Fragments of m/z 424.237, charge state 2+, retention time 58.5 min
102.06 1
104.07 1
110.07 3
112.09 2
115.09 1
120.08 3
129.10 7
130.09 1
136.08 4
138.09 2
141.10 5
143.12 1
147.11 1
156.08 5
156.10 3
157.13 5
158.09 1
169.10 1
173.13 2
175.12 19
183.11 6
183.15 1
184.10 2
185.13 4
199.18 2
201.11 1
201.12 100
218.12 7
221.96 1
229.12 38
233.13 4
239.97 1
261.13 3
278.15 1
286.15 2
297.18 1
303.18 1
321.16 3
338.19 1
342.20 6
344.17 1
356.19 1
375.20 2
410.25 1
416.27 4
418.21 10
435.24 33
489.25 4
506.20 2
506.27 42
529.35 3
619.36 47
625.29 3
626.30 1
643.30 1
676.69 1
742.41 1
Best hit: DLLAPYR
ID confidence: 99%
Chemical formula: C39H62N10O11; Bonds covered: 5 of 6; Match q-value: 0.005; Species: Marchantia polymorpha; Neutral mass: 846.459 Da; Order not fixed by the main ion series: D1-L2
Matched peaks: {"112.09": "imm. R-NH3", "136.08": "imm. Y", "141.10": "AP-CO internal", "157.13": "LA-CO internal", "158.09": "y1-NH3", "169.10": "AP internal", "175.12": "y1", "185.13": "LA internal", "201.12": "a2", "229.12": "b2", "233.13": "PY-CO internal", "261.13": "PY internal", "321.16": "y2-NH3", "338.19": "y2", "342.20": "b3", "418.21": "y3-NH3", "435.24": "y3", "489.25": "y4-NH3", "506.27": "y4", "619.36": "y5"}

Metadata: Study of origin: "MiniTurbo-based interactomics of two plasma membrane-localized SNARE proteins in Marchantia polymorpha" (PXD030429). Material from Marchantia polymorpha was analysed. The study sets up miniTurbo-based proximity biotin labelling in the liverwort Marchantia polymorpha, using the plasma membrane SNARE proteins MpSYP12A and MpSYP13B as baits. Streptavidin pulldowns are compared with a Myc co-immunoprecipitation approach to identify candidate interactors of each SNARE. For digestion, trypsin was used. Instrument: Q Exactive; fragmentation: HCD.